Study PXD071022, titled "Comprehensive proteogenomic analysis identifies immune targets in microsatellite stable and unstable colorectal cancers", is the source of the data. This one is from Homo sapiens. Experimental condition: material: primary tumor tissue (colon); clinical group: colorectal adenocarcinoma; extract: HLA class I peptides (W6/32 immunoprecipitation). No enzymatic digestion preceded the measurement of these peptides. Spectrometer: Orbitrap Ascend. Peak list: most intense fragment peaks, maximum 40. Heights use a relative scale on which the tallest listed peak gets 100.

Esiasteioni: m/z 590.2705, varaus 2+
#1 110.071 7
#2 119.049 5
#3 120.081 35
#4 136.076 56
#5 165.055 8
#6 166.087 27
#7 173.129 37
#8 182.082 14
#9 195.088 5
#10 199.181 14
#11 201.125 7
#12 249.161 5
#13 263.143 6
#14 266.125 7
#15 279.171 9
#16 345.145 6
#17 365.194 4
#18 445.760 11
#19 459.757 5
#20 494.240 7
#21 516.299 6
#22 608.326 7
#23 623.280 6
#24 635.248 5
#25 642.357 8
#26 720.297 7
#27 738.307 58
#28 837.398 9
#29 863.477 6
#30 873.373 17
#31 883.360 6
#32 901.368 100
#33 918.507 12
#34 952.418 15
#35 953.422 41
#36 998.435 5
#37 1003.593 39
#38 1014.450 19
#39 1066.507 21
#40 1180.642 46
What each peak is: 166.09 y1, 279.17 y2, 266.13 b2, 365.19 b3, 494.24 b4, 623.28 b5, 738.31 b6, 901.37 b7, 1014.45 b8, 720.30 b6-H2O, 883.36 b7-H2O, 873.37 a7, 110.07 H immonium, 120.08 F immonium, 136.08 Y immonium
Best hit: HQVEEDYLF
How sure: 99%
Formula: C54H74N12O18
Monoisotopic mass: 1178.5244 Da
Precursor error: +1.7 ppm
Share of listed intensity explained: 52%
Taxon: Homo sapiens
Residues the ladder does not order: H1-Q2